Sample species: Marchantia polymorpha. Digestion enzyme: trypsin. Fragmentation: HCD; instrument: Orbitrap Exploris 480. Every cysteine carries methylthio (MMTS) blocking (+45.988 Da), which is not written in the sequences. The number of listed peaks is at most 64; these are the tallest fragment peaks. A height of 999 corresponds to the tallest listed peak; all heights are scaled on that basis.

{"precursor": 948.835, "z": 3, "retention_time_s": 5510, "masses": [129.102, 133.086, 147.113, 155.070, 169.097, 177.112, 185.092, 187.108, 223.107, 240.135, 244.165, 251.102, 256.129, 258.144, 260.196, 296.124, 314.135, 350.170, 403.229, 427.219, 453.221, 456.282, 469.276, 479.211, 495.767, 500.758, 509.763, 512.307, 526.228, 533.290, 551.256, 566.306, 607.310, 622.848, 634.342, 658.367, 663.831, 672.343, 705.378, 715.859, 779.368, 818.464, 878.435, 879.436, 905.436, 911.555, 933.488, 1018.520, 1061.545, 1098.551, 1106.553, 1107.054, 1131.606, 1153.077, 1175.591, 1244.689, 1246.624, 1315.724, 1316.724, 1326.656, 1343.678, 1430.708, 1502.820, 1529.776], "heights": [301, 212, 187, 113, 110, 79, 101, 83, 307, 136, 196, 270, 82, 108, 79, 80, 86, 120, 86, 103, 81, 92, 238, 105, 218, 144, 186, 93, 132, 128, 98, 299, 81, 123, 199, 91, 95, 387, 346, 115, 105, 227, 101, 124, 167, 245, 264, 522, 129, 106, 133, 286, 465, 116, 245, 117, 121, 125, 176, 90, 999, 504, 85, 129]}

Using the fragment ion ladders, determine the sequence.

The precursor, m/z 948.835 with charge state 3+, has neutral mass 2843.483 Da.

The y ions, taken from the C-terminus, build up from water plus a proton (19.018):
y1 147.113: +128.095 = K
y2 260.196: +113.083 = L/I
y ion 533.290: +273.094 = possibly S + W
y ion 634.342: +101.052 = T
y ion 705.378: +71.036 = A
y ion 818.464: +113.086 = L/I
y ion 933.488: +115.024 = D
y ion 1061.545: +128.057 = Q
y ion 1175.591: +114.046 = N
y ion 1246.624: +71.033 = A
y ion 1343.678: +97.054 = P
y ion 1430.708: +87.030 = S
y ion 1529.776: +99.068 = V
From the final y ion to the whole peptide (MH+): 1314.71 = a gap (residues unknown)

Beginning at a proton (1.007), read the b ions from the N-terminus:
b2 251.102: +250.095 = possibly S + Y
b3 350.170: +99.068 = V
b4 479.211: +129.041 = E
b5 607.310: +128.099 = K
b ion 905.436: +298.126 = a gap (residues unknown)
b ion 1018.520: +113.084 = L/I
b ion 1131.606: +113.086 = L/I
b ion 1244.689: +113.083 = L/I
b ion 1315.724: +71.035 = A

These steps get as far as <gap 250.095>VEK<gap 298.126>LLLAVSPANQDLAT<gap 273.094>LK, leaving the gaps open. Mass does not tell L from I, so L stands for either.

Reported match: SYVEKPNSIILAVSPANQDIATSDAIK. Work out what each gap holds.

SY accounts for the 250.095 gap (calc. 250.095).
PNS accounts for the 298.126 gap (calc. 298.128).
SDA accounts for the 273.094 gap (calc. 273.096).
Total: 2843.492 Da calculated, 2843.483 Da from the precursor.

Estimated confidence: 99%
Fragment assignments: y1-H2O+ = 129.10, y1+ = 147.11, int. PA = 169.10, int. SP = 185.09, int. VS = 187.11, a2+ = 223.11, b2+ = 251.10, int. SPA = 256.13, y5-H2O++ = 258.14, y2+ = 260.20, b3+ = 350.17, b8++ = 453.22, b4+ = 479.21, b9-H2O++ = 500.76, b9++ = 509.76, int. PANQD = 526.23, y5+ = 533.29, b10++ = 566.31, b5+ = 607.31, b11++ = 622.85, y6+ = 634.34, b12++ = 658.37, y13-NH3++ = 663.83, y13++ = 672.34, y7+ = 705.38, y14++ = 715.86, y8+ = 818.46, b8+ = 905.44, y9+ = 933.49, b9+ = 1018.52, y10+ = 1061.55, b10+ = 1131.61, y11+ = 1175.59, b11+ = 1244.69, y12+ = 1246.62, b12+ = 1315.72, b12+ isotope = 1316.72, y13-NH3+ = 1326.66, y13+ = 1343.68, y14+ = 1430.71, y15+ = 1529.78